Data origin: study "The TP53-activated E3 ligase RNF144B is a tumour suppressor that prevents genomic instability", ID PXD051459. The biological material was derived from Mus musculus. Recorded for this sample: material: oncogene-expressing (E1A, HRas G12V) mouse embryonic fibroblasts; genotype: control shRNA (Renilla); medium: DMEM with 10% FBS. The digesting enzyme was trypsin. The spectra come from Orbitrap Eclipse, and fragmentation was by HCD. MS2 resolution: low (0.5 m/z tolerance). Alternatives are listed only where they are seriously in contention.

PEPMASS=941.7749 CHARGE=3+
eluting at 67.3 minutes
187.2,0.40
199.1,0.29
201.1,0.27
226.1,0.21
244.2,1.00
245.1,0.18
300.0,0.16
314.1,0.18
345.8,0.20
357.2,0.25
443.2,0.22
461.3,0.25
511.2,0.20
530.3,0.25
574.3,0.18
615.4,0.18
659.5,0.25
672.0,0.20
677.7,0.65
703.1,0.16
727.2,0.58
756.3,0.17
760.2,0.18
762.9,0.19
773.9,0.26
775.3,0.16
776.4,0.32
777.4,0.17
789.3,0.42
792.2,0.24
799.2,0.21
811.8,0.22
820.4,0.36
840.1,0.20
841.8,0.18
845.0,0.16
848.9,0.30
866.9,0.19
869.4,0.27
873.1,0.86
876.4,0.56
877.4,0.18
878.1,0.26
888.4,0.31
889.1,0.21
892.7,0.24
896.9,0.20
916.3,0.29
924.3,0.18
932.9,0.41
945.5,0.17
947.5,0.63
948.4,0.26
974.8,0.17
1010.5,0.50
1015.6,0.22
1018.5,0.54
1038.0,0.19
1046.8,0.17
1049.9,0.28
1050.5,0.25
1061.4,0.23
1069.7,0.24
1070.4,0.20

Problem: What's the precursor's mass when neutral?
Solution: Neutral mass: 2822.303 Da; formula: (m/z − 1.00728) × 3.

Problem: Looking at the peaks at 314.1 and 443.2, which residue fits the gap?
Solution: It works out to 129.1, which fits glutamate (E) (residue mass 129.0).

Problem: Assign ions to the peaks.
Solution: 199.1 (b2); 226.1 (y2-H2O); 244.2 (y2); 314.1 (b3); 357.2 (y3); 443.2 (b4); 530.3 (b5); 574.3 (y11 2+); 615.4 (y5); 760.2 (b15 2+); 773.9 (y16 2+); 776.4 (b7); 777.4 (b7 iso1); 789.3 (y7); 873.1 (y18 2+); 876.4 (y8); 877.4 (y8 iso1); 916.3 (y19 2+); 947.5 (y9); 948.4 (y9 iso1); 1018.5 (y10); 1061.4 (b22 2+ or b10-H2O)

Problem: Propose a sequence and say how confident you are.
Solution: VVDESFVDTSPTGPSSAEAASSSEELPK (confidence 0.99)

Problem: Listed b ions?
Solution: b2, b3, b4, b5, b7 and b15.